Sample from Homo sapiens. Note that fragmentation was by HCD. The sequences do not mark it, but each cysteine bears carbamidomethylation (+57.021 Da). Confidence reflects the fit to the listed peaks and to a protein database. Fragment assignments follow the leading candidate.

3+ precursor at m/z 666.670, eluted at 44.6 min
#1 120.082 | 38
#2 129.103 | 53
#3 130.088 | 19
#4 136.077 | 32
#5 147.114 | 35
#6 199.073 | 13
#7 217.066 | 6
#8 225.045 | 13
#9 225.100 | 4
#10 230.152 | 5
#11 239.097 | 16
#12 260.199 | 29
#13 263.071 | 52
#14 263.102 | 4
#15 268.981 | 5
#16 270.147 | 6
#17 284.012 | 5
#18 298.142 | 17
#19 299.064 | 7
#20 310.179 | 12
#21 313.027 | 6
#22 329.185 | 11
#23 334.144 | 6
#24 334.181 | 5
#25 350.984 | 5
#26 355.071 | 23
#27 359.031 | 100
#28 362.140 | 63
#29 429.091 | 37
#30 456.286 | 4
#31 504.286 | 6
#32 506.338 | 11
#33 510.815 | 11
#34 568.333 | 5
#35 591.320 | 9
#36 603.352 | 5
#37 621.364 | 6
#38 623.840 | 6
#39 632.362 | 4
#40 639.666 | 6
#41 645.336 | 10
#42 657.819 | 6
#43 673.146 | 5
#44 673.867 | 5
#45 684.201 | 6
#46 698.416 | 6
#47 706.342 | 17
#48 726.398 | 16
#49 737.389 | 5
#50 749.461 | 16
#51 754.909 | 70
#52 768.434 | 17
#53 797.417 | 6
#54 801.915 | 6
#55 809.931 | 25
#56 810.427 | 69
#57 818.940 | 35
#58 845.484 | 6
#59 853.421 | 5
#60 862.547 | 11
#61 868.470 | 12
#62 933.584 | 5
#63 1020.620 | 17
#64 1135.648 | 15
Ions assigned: 147.114 y1, 260.199 y2, 506.338 y4, 621.364 y5, 749.461 y6, 862.547 y7, 933.584 y8, 1020.620 y9, 510.815 y9++, 1135.648 y10, 568.333 y10++, 632.362 y11++, 726.398 y13++, 754.909 y14++, 818.940 y15++, 868.470 y16++, 263.071 b2, 362.140 b3, 129.103 y1-H2O, 130.088 y1-NH3, 603.352 y5-H2O, 623.840 y11-NH3++, 673.867 y12-H2O++, 809.931 y15-H2O++, 810.427 y15-NH3++, 199.073 b2-CH4SO, 298.142 b3-CH4SO, 334.144 a3, 645.336 prec-CH4SO+++, 504.286 IKDF internal, 120.082 imm. F
Rank 1: M(ox)DVQGSTQDSAIKDFVLK [confident, 99%]
Formula: C85H140N22O31S; Monoisotopic mass: 1996.9776 Da; Matched intensity: 63%; Bonds covered: 14 of 17; Protein match: Protein disulfide-isomerase A4 (PDIA4, P13667); Position in protein: 374-391; Taxon: Homo sapiens; Order taken from the database: M1-D2, S6-T7, F15-V16